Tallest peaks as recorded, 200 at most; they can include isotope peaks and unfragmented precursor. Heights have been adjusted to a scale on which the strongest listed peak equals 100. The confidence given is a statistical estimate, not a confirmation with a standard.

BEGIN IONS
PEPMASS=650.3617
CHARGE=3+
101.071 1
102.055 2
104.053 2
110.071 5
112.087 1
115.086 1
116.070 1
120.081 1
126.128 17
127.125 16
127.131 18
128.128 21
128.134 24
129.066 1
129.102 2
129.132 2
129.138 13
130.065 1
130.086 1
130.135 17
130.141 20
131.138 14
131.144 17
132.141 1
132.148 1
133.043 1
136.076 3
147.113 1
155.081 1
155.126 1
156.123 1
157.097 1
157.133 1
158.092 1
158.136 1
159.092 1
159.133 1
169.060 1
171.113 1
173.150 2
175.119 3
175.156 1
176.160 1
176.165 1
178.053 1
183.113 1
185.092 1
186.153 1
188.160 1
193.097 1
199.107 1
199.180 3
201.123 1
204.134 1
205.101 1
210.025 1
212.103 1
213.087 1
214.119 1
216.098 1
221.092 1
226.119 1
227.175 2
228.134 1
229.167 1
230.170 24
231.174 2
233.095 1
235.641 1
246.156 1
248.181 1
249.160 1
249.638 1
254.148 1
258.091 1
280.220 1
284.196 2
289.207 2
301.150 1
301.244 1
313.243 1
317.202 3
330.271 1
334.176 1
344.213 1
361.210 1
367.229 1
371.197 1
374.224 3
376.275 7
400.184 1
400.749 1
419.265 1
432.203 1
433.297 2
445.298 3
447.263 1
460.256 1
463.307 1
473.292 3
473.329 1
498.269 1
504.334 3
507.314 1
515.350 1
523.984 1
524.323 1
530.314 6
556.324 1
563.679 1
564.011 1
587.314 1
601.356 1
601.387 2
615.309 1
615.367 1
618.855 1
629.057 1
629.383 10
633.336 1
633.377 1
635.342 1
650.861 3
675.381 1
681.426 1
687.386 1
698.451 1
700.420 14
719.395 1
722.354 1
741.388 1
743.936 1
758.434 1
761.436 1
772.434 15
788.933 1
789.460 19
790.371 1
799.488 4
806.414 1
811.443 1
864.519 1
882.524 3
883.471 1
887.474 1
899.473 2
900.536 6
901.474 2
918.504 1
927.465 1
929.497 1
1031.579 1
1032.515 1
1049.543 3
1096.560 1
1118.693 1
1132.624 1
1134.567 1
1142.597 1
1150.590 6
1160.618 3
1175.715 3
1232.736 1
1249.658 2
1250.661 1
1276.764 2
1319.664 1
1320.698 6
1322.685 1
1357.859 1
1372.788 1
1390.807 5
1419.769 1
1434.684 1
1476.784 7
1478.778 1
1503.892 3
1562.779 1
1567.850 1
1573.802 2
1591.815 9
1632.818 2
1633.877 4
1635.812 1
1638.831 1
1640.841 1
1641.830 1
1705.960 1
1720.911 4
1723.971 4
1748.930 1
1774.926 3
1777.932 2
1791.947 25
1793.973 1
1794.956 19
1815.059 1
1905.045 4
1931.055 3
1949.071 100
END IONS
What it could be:
#1 (tmt)-SGVGVAVTMEPC(cam)RK(tmt) - 99%
Chemical formula: C77[13C]8H147N21[15N]2O24S2 | Theoretical neutral mass: 1948.0640 Da | Precursor error: -0.4 ppm | Explained intensity: 70% | Bonds covered: 11 of 13 | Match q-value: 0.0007 | From protein: Kelch-like ECH-associated protein 1 (KEAP1, Q14145) | Residues: 602-615 | Protein's organism: Homo sapiens | Precursor neutral mass: 1948.063 Da
Peaks accounted for: precursor = 1949.071 | reporter ion = 128.134 | tag ion = 230.170 | reporter ion = 128.128 | reporter ion = 130.141 | y4 = 789.460 | reporter ion = 127.131 | reporter ion = 126.128 | reporter ion = 130.135 | reporter ion = 131.144 | reporter ion = 127.125 | y4-17 = 772.434 | b6 = 700.420 | reporter ion = 131.138 | reporter ion = 129.138 | b5 = 629.383 | y1 = 376.275 | y11 = 1476.784 | y9 = 1320.698 | b4 = 530.314 | y7 = 1150.590 | b8 = 900.536 | b7 = 799.488 | b10 = 1160.618 | b8-18 = 882.524 | b3 = 473.292 | b2 = 374.224 | b1 = 317.202 | y6 = 1049.543 | a3 = 445.298 | tag ion M+1 = 231.174 | reporter ion = 129.132 | M immonium = 104.053 | y8 = 1249.658 | a5 = 601.387 | E immonium = 102.055 | b13 = 1573.802 | y5-17 = 901.474 | a1 = 289.207 | y3-17 = 675.381 | y5 = 918.504 | y10 = 1419.769 | int GVA = 228.134 | y6-17 = 1032.515 | int GVG = 214.119 | C(cam) immonium = 133.043 | y8 M+1 = 1250.661 | b9 = 1031.579 | R-17 immonium = 112.087 | reporter ion M+1 = 132.141 | y2-17 = 515.350 | reporter ion M+1 = 132.148 | a10 = 1132.624

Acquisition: Biological source: Homo sapiens. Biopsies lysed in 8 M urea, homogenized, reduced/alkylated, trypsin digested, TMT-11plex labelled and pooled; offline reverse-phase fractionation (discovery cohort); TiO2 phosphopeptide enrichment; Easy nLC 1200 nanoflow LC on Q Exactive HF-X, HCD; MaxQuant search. Conditions of this sample: material: esophageal biopsy; multiplexed: Barrett's esophagus, paired adjacent normal and non-Barrett's control biopsies. Cleaved with trypsin. MS/MS acquired on Q Exactive HF-X. Note that fragments of known charge are reported as if singly charged.